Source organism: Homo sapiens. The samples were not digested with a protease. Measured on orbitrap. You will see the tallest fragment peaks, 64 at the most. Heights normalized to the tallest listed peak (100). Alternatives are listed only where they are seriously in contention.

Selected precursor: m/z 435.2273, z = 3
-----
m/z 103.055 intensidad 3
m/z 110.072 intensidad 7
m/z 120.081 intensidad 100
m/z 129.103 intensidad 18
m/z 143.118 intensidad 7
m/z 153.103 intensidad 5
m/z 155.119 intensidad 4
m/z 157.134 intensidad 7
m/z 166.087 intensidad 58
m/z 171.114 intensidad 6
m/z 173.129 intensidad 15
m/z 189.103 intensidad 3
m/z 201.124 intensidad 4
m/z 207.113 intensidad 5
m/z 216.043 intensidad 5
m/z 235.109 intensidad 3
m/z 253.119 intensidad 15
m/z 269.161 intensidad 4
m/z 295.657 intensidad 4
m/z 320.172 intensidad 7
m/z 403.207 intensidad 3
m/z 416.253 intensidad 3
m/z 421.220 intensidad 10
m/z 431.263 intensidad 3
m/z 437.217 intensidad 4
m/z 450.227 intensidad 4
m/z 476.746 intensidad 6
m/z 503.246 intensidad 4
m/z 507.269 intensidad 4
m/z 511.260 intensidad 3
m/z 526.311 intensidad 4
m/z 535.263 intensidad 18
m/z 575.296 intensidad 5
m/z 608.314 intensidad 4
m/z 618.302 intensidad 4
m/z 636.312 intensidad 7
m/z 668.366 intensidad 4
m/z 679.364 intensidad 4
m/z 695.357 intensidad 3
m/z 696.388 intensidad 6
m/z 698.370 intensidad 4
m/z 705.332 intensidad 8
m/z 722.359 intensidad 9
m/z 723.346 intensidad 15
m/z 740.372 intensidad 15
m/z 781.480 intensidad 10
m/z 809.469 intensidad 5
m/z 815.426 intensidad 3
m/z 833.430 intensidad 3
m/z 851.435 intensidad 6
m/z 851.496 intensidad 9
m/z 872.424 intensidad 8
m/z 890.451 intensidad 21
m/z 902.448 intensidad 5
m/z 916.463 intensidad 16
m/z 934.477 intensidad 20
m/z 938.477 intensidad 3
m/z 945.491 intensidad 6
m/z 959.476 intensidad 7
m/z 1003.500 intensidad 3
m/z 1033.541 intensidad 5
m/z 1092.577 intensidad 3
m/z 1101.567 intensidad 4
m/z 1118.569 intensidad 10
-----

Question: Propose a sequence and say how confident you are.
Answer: RYTNTSKTVSF (0.99)

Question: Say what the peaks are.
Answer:
mz,ion
120.081,imm(F)
166.087,y(1)
173.129,internal-TV-CO
201.124,internal-TV
235.109,y(2)-H2O
253.119,y(2)
320.172,b(2)
403.207,b(3)-H2O
416.253,internal-SKTV
421.220,b(3)
476.746,b(8)(2+)
507.269,a(4)
535.263,b(4)
608.314,a(5)
618.302,b(5)-H2O
636.312,b(5)
668.366,y(6)
705.332,b(6)-H2O
723.346,b(6)
833.430,b(7)-H2O
851.435,b(7)
934.477,b(8)-H2O
1033.541,b(9)-H2O